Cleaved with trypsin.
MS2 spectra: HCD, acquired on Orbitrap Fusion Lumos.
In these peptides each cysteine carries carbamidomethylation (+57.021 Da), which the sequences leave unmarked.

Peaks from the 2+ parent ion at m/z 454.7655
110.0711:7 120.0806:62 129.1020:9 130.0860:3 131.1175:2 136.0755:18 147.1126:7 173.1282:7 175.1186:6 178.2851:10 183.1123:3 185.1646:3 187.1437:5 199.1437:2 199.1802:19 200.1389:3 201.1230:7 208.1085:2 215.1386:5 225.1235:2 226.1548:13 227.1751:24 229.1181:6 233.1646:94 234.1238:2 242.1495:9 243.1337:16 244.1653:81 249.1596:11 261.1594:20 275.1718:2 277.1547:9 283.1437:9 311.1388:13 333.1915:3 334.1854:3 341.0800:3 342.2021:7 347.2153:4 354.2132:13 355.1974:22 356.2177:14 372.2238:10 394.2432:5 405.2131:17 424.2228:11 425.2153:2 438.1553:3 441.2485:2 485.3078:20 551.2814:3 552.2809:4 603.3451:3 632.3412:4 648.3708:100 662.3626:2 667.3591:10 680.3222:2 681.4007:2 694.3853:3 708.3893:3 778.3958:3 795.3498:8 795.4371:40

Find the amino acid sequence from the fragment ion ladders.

For the precursor at m/z 454.7655 in charge state 2+, the neutral mass is 907.516 Da.

Beginning at water plus a proton (19.018), read the y ions from the C-terminus:
y1 147.1126: +128.0948 = K
y2 244.1653: +97.0527 = P
y3 372.2238: +128.0585 = Q
y4 485.3078: +113.0840 = L/I
y5 648.3708: +163.0630 = Y
y6 795.4371: +147.0663 = F
Last y ion to MH+: 113.09 = L/I

Take a proton (1.007) as the start and read the b series from the N-terminus:
b2 261.1594: +260.1521 = perhaps F + L/I (order unknown)
b3 424.2228: +163.0634 = Y

LFYLQPK matches; calculated mass 907.517 Da. Note that the steps do not separate L from I.

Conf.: confident
Fragment annotation: immonium F 120.0806, y1-18 129.1020, y1-17 130.0860, immonium Y 136.0755, y1 147.1126, y2-18 226.1548, a2 233.1646, int LQ 242.1495, y2 244.1653, int YL-28 249.1596, b2 261.1594, int YL 277.1547, int FY-28 283.1437, int FY 311.1388, y3-18 354.2132, y3-17 355.1974, y3 372.2238, int YLQ 405.2131, b3 424.2228, y4 485.3078, int FYLQ 552.2809, y5 648.3708, y6 795.4371